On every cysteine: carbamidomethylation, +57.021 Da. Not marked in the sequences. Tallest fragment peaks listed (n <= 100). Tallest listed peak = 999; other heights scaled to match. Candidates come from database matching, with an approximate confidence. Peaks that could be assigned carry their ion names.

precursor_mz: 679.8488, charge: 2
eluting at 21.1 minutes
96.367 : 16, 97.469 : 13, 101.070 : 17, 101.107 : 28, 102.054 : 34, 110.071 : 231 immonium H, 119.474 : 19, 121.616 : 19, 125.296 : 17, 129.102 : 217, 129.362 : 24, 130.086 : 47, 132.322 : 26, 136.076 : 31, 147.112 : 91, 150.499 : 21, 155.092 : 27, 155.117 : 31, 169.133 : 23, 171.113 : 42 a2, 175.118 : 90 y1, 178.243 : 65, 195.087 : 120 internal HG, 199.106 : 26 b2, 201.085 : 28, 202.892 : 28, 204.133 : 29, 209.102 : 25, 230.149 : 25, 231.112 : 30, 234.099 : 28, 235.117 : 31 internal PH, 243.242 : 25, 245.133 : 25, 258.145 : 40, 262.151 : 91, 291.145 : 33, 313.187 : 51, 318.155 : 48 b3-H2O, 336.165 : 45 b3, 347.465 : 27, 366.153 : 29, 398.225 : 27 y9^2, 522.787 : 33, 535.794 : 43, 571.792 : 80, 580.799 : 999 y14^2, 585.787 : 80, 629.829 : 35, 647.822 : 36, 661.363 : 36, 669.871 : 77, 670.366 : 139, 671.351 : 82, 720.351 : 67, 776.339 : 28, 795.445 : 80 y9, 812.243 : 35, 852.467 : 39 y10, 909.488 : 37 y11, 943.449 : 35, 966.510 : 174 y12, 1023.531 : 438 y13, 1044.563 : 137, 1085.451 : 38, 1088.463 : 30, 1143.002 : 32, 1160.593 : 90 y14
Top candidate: TPHGGGGPGGGPVGVR 90%
Modified residues: none
Chemical formula: C57H91N21O18
Theoretical neutral mass: 1357.6851 Da
Mass error: -1.5 ppm
Matched intensity: 52%
Observed mass: 1357.683 Da
Cleavage: one end was not made by the enzyme
Order not shown by the fragments: T1-P2, P8-V15

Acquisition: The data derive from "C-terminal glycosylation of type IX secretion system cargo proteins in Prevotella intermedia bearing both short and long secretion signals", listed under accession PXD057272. Origin (species): Prevotella intermedia ATCC 25611 = DSM 20706. Conditions of this sample: strain: ATCC 25611; medium: brain-heart infusion and tryptic soy broth with hemin, vitamin K and cysteine; time: 24 h growth. Proteolytic enzyme: trypsin. The instrument used was Orbitrap Fusion Lumos.